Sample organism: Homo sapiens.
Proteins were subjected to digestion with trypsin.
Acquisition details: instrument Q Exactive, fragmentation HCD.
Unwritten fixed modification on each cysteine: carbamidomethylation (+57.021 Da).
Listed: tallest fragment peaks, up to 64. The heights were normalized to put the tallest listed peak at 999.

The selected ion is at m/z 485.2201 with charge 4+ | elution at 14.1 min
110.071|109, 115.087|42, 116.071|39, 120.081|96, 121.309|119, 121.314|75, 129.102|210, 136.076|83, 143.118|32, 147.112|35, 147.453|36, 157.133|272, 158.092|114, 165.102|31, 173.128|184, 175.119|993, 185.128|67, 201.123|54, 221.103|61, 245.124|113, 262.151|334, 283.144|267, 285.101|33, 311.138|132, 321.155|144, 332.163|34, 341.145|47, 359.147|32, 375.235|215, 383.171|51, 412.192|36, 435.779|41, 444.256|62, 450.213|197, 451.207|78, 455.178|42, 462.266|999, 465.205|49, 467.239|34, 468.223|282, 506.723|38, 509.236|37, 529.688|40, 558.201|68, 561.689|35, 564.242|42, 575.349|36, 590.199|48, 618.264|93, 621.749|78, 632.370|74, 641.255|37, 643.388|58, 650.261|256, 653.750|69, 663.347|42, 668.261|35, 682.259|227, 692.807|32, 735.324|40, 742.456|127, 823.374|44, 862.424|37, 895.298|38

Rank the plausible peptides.
AIM(ox)HHEGHM(ox)DDGISLSR, 0.99

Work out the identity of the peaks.
462.266 = y(4), 175.119 = y(1), 262.151 = y(2), 157.133 = a(2), 682.259 = b(12)^2, 375.235 = y(3), 173.128 = internal IS-CO, 158.092 = y(1)-NH3, 245.124 = y(2)-NH3, 110.071 = immonium H, 451.207 = b(4)-H2O, 632.370 = y(6), 653.750 = b(11)^2, 185.128 = b(2), 444.256 = y(4)-H2O, 201.123 = internal IS, 465.205 = b(8)^2, 455.178 = b(12)^3, 735.324 = b(6), 862.424 = y(8), 575.349 = y(5), 332.163 = b(3), 285.101 = internal M(ox)H

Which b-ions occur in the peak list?
b2, b3, b6, b8, b11 and b12.

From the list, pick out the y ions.
y1, y2, y3, y4, y5, y6 and y8.